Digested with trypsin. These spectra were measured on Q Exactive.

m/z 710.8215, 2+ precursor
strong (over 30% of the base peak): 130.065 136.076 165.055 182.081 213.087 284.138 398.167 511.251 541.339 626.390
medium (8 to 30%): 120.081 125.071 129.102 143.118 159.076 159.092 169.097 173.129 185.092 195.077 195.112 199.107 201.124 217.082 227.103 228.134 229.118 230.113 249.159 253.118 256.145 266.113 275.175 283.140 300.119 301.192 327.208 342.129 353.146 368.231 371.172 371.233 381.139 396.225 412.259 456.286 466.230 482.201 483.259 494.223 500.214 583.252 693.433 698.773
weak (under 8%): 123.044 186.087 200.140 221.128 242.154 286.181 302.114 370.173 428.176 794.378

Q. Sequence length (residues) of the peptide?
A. A total of 13 residues.

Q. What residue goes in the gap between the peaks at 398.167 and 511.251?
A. The match is leucine or isoleucine (L/I): gap 113.084, residue mass 113.084.

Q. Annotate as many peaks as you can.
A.
136.076: imm Y
159.092: imm W
182.081: y1
185.092: a2
195.077: b2-H2O
213.087: b2
230.113: TGA internal
253.118: y2
266.113: b3-H2O
283.140: PAN internal
370.173: a4
371.172: PWS internal
381.139: b4-NH3
396.225: PANI internal
398.167: b4
483.259: a5
494.223: b5-NH3
500.214: PWSE internal
511.251: b5
794.378: b7

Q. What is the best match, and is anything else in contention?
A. {"DPANIPWSETGAY": "99%"}